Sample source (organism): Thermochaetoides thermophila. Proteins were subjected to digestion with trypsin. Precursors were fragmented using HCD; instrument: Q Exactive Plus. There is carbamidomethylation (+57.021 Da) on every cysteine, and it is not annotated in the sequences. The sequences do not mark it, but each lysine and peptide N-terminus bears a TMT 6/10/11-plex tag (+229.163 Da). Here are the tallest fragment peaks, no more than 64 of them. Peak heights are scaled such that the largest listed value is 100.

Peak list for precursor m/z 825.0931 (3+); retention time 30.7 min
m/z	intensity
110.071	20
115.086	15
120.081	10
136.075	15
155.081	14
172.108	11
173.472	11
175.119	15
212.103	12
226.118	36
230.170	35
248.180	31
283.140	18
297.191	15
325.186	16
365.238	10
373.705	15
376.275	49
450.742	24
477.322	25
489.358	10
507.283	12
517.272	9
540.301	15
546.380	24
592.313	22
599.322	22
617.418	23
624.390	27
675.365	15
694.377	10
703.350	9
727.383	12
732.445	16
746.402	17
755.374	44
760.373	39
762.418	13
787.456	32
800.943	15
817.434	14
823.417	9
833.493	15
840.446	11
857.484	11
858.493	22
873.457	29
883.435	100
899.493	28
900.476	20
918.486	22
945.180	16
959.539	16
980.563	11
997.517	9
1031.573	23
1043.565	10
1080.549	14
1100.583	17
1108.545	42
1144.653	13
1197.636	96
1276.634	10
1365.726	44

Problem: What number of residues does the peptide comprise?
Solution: Length: 22 residues.

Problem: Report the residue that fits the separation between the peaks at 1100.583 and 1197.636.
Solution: The interval measures 97.053 and matches proline (P), residue mass 97.053.

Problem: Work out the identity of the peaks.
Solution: 175.119 is y1 +R, 517.272 is y4 +IND, 703.350 is y5 +W, 760.373 is y6 +G, 873.457 is y7 +I, 1043.565 is y9 +GI, 1100.583 is y10 +G, 1197.636 is y11 +P, 599.322 is y11++, 1365.726 is y13 +PA, 592.313 is b4, 755.374 is b5 +Y, 883.435 is b7 +AG, 1108.545 is b9 +PQ, 1276.634 is b11 +PA, 727.383 is a5, 1080.549 is a9, 212.103 is int PGG, 226.118 is int AGP, 283.140 is int GPQ, 325.186 is int PGGI, 136.075 is imm(Y), 230.170 is tag ion

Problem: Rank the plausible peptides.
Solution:
#1 STSSYAGPQPAPGGIIGWINDR: 99%

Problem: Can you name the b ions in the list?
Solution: b4, b5, b7, b9 and b11.

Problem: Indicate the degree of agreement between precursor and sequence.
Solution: Against the calculated m/z of 825.0940, the error is -1.0 ppm.